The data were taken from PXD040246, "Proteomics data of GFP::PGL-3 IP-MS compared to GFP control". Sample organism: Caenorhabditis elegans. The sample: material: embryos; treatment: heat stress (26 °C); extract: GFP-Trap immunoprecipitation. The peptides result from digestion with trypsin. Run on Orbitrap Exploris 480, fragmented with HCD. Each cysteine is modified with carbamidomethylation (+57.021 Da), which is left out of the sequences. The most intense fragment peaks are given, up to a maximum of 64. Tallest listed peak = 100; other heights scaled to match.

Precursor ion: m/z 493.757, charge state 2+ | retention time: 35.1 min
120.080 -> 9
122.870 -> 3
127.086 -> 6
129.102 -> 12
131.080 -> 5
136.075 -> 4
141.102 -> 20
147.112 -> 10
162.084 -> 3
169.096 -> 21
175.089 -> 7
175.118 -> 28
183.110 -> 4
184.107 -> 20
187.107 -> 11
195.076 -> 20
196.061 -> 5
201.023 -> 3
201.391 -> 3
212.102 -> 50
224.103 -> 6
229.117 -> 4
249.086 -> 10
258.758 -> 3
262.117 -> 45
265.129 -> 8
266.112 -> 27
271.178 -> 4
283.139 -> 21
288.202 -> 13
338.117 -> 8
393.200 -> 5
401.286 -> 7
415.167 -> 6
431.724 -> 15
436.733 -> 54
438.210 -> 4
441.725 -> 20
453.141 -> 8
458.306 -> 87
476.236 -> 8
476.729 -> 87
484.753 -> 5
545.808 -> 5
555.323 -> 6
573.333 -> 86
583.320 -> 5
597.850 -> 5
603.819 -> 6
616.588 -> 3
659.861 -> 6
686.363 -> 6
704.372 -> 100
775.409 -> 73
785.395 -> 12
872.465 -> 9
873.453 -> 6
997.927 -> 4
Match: NPAMDGLLR, probability 99%
Chemical formula: C41H71N13O13S; Calculated monoisotopic mass: 985.5015 Da; Share of listed intensity explained: 64%; Cleavages seen: 8 of 8; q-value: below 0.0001; Measured neutral mass: 985.499 Da; Order taken from the database: none
Ion assignments: internal PA-CO (141.102), internal PA (169.096), y1+ (175.118), a2+ (184.107), b2-NH3+ (195.076), b2+ (212.102), b3-H2O+ (265.129), b3-NH3+ (266.112), y2-NH3+ (271.178), b3+ (283.139), y2+ (288.202), y3+ (401.286), y8++ (436.733), y4+ (458.306), precursor-H2O++ (484.753), y5-H2O+ (555.323), y5+ (573.333), y6-H2O+ (686.363), y6+ (704.372), y7+ (775.409), y8+ (872.465)